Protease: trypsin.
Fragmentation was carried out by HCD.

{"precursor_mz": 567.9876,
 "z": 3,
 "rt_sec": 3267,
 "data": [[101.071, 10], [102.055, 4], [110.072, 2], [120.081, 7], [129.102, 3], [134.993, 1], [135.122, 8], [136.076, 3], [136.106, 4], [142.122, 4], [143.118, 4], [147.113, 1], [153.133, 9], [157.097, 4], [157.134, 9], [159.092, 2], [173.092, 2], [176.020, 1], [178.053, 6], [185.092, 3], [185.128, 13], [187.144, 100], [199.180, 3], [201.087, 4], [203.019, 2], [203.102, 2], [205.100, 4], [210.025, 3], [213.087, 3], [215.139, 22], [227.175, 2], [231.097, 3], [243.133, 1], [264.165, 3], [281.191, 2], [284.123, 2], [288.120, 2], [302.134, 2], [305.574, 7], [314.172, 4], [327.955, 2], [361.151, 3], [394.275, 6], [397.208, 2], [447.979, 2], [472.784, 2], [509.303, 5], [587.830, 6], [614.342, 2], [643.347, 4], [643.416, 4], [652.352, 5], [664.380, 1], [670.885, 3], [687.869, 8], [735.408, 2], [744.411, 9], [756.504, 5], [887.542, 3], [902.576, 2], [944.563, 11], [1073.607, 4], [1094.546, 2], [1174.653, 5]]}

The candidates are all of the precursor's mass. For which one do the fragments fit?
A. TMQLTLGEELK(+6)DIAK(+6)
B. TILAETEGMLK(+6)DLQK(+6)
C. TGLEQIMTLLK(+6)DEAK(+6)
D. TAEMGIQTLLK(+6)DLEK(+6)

Option B, TILAETEGMLK(+6)DLQK(+6). Ion matches (b and y): 2 for A, 16 for B, 1 for C and 3 for D.

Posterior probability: 99%
Fragment assignments: 101.071 Imm-Q, 102.055 Imm-E, 135.122 y1-H2O, 136.106 y1-NH3, 153.133 y1, 157.134 int LA-CO, 173.092 int AE-CO, 185.128 int LA, 187.144 a2, 199.180 int IL-CO, 201.087 int AE, 203.102 int ET-CO, 213.087 int ET-H2O, 215.139 b2, 227.175 int IL, 231.097 int ET, 264.165 y2-NH3, 281.191 y2, 284.123 int AET-H2O, 288.120 int TEG, 302.134 int AET, 314.172 int LAE, 394.275 y3, 472.784 y8 2+, 509.303 y4, 587.830 y10 2+, 643.347 y11-H2O 2+, 643.416 y5, 652.352 y11 2+, 687.869 y12 2+, 735.408 y13-H2O 2+, 744.411 y13 2+, 756.504 y6, 887.542 y7, 944.563 y8, 1073.607 y9, 1174.653 y10